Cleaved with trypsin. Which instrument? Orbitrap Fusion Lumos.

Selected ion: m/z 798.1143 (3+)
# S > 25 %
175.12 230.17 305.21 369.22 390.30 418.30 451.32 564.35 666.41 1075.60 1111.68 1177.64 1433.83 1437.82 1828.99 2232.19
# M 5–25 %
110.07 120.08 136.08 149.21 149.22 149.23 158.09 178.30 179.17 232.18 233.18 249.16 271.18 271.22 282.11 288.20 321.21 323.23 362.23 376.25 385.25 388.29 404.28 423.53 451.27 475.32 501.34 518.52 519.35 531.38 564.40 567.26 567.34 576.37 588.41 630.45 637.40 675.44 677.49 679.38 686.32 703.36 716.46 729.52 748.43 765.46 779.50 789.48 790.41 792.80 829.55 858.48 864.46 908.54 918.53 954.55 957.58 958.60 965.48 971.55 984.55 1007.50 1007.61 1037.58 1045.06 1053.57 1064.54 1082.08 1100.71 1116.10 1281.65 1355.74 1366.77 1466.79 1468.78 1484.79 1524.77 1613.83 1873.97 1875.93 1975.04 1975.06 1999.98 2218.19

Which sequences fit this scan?
[+304.2071]-LTFLEEEDK[+304.2071]DLYIR
Confidence: 0.99

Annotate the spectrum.
* 120.08 = imm F
* 136.08 = imm Y
* 158.09 = y1-NH3
* 175.12 = y1
* 271.18 = y2-NH3
* 288.20 = y2
* 305.21 = tag ion
* 390.30 = a1
* 418.30 = b1
* 451.27 = y3
* 501.34 = b2-H2O
* 519.35 = b2
* 564.35 = y4
* 666.41 = b3
* 679.38 = y5
* 779.50 = b4
* 908.54 = b5
* 1037.58 = b6
* 1111.68 = y6
* 1281.65 = b8
* 1355.74 = y8
* 1484.79 = y9
* 1613.83 = y10
* 1828.99 = b10
* 1873.97 = y12
* 1975.04 = y13

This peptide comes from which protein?
Dipeptidyl peptidase 3 (Dpp3, Q99KK7), residues 424 to 437; the same sequence is also encoded elsewhere (other genes: 1).

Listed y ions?
y1, y2, y3, y4, y5, y6, y8, y9, y10, y12 and y13.

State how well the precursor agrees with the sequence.
Using the theoretical m/z of 798.1134, one obtains an error of +1.2 ppm.